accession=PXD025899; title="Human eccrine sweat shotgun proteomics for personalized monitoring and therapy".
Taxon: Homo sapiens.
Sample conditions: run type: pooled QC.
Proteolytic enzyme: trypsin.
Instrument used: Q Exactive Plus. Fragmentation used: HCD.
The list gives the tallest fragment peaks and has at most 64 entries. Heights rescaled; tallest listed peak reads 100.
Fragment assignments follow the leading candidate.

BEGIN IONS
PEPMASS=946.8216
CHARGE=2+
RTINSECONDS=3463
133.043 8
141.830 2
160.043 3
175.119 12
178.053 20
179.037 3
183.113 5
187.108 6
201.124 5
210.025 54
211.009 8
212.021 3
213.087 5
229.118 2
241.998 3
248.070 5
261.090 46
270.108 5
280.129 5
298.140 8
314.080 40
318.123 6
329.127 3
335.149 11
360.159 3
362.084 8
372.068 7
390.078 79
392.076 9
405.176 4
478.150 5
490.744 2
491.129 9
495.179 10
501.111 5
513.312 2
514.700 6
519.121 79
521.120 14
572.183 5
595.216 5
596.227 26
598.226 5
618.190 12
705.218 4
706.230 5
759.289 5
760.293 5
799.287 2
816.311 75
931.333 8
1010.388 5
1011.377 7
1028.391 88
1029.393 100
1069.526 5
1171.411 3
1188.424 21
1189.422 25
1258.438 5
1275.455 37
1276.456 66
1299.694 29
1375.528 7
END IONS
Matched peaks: 1029.393 is y8 isotope, 1028.391 is y8, 390.078 is b3, 519.121 is b4, 816.311 is y6, 261.090 is internal-ME, 1275.455 is y10, 596.227 is y4, 1189.422 is y9 isotope, 1188.424 is y9, 618.190 is b5, 175.119 is y1, 335.149 is y2, 495.179 is y3, 491.129 is a4, 931.333 is y7, 133.043 is immonium C(cam), 362.084 is a3, 372.068 is b3-H2O, 187.108 is internal-VS, 514.700 is y8++, 318.123 is y2-NH3, 248.070 is internal-SC(+57.02), 1258.438 is y10-NH3, 270.108 is internal-PDG, 213.087 is internal-PD, 201.124 is internal-EV-CO, 1010.388 is y8-H2O, 759.289 is y5, 501.111 is b4-H2O, 478.150 is y3-NH3, 705.218 is b6, 360.159 is internal-MEV, 799.287 is y6-NH3, 229.118 is internal-EV
Leading candidate: C(+39.99)DMEVSC(+57.02)PDGYTC(+57.02)C(+57.02)R [70%]
Measured neutral mass: 1891.629 Da